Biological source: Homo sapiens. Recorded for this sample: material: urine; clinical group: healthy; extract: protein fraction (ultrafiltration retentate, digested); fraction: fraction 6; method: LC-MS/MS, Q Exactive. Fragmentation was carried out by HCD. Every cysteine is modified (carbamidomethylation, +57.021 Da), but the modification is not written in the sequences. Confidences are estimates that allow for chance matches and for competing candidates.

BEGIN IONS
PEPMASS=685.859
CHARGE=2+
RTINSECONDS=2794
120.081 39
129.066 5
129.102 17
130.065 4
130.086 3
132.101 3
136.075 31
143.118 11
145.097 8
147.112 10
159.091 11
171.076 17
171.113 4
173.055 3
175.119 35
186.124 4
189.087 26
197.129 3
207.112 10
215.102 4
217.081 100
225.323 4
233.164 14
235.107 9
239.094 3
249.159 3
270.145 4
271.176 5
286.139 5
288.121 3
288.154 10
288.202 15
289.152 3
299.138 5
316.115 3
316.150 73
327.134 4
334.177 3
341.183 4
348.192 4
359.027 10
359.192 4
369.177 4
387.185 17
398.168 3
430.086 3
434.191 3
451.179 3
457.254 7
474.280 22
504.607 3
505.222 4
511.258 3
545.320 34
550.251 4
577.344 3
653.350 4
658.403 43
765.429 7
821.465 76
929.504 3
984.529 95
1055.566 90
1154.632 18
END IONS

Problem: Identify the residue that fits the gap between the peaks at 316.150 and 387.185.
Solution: With a residue mass of 71.037, alanine (A) matches the gap of 71.035.

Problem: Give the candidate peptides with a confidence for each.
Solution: TDVAYYLAWIR (confident)

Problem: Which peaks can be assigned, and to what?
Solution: imm Y (136.075); internal VA-CO (143.118); imm W (159.091); internal VA (171.113); y1 (175.119); a2 (189.087); internal AY-CO (207.112); internal DV (215.102); b2 (217.081); internal AY (235.107); y2-NH3 (271.176); internal DVA (286.139); a3 (288.154); y2 (288.202); internal YY-CO (299.138); b3 (316.150); internal YY (327.134); internal VAY (334.177); internal YLA (348.192); a4 (359.192); b4-H2O (369.177); b4 (387.185); internal AYY (398.168); y3-NH3 (457.254); y3 (474.280); internal AYYL (511.258); y4 (545.320); b5 (550.251); y5 (658.403); y6 (821.465); y7 (984.529); y8 (1055.566); y9 (1154.632)